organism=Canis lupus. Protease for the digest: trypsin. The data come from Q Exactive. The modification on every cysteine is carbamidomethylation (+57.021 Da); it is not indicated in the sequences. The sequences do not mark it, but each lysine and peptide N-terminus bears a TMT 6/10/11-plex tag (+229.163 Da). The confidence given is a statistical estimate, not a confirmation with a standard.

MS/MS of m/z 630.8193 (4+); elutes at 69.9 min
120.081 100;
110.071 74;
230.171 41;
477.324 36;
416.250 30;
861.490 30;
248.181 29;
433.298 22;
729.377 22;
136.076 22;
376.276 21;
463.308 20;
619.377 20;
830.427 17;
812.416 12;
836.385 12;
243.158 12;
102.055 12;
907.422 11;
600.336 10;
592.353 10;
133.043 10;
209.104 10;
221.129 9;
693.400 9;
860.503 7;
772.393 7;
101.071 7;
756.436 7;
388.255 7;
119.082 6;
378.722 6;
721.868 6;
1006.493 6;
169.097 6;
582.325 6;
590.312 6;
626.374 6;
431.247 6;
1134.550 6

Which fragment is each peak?
m/z 376.276: y1
m/z 477.324: y2
m/z 592.353: y3
m/z 693.400: y4
m/z 861.490: y6
m/z 431.247: y6++
m/z 721.868: y11++
m/z 772.393: y12++
m/z 416.250: b1
m/z 600.336: b3
m/z 729.377: b4
m/z 830.427: b5
m/z 582.325: b3-H2O
m/z 812.416: b5-H2O
m/z 388.255: a1
m/z 169.097: internal-PA
m/z 209.104: internal-AH
m/z 102.055: immonium E
m/z 110.071: immonium H
m/z 120.081: immonium F
m/z 133.043: immonium C(cam)
m/z 230.171: tag ion

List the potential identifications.
#1 WPSETFTCNVAHPATN[Deamidated]TK (99%)

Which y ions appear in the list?
y1, y2, y3, y4, y6, y11 and y12.

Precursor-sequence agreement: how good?
The theoretical m/z is 630.8203, which gives an error of -1.6 ppm.